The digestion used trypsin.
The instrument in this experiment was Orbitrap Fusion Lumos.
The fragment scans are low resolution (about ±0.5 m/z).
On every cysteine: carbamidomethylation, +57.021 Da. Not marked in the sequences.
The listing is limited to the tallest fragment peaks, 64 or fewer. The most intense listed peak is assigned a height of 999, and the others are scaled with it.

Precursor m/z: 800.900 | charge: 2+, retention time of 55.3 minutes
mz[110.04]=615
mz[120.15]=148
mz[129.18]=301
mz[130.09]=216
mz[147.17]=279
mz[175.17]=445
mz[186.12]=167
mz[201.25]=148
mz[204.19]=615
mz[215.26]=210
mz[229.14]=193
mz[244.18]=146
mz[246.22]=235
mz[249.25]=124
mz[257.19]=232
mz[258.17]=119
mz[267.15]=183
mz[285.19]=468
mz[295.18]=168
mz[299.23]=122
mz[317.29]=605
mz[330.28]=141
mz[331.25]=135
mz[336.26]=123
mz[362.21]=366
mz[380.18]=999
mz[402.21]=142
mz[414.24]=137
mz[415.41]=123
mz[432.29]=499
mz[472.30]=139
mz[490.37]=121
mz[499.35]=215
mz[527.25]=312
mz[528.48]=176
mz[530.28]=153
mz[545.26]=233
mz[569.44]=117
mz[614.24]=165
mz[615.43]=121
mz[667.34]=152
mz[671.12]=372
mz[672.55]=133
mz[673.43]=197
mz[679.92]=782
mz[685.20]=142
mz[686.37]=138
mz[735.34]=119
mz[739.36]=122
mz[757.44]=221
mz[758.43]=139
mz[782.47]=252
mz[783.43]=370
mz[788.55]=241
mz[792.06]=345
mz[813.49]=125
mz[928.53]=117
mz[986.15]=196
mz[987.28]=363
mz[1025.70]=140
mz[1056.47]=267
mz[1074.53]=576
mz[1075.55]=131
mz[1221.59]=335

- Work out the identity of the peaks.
  imm H: 110.04
imm F: 120.15
y1-H2O: 129.18
y1: 147.17
y2-H2O: 186.12
y2: 204.19
a2: 215.26
y3-H2O: 299.23
y3: 317.29
b3-H2O: 362.21
b3: 380.18
y4-H2O: 414.24
y4: 432.29
a4: 499.35
b4: 527.25
y5: 545.26
b5: 614.24
b6-H2O: 667.34
y6: 673.43
y12(2+): 679.92
b6: 685.20
y7: 788.55
precursor-H2O(2+): 792.06
b7: 813.49
b8: 928.53
y9: 987.28
b9: 1056.47
y10: 1074.53
y10 13C: 1075.55
y11: 1221.59

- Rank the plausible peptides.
  #1 LEHFSAQDQIDLGK [0.99]

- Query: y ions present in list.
  y1, y2, y3, y4, y5, y6, y7, y9, y10, y11 and y12.

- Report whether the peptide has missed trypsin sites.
  None were missed.